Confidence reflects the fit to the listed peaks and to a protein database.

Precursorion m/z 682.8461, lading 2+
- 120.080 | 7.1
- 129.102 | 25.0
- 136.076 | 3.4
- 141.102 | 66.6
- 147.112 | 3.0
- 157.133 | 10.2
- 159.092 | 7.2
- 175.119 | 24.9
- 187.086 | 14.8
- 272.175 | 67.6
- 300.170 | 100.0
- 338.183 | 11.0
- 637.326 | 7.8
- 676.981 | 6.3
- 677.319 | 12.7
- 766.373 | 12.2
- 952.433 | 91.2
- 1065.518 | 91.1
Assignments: 175.119 y1 | 338.183 y2 | 637.326 y5 | 766.373 y6 | 952.433 y8 | 1065.518 y9 | 300.170 b2 | 272.175 a2 | 136.076 immonium Y | 159.092 immonium W
Best hit: LWIGEEAVEYR (firm)
PTMs: none
Error: +0.3 ppm
Matched intensity: 74%
Protein match: Rubredoxin-NAD(+) reductase (alkT, Q88C69)
Taxon: Pseudomonas putida

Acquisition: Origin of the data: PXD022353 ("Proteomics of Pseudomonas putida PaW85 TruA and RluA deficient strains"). The biological source of the sample is Pseudomonas putida KT2440. Conditions of this sample: strain: PaW85 (KT2440 isogenic); material: whole cells; genotype: rluA deletion; medium: M9 glucose + casamino acids; time: mid-log phase. The sample was digested using trypsin. MS used: LTQ Orbitrap XL.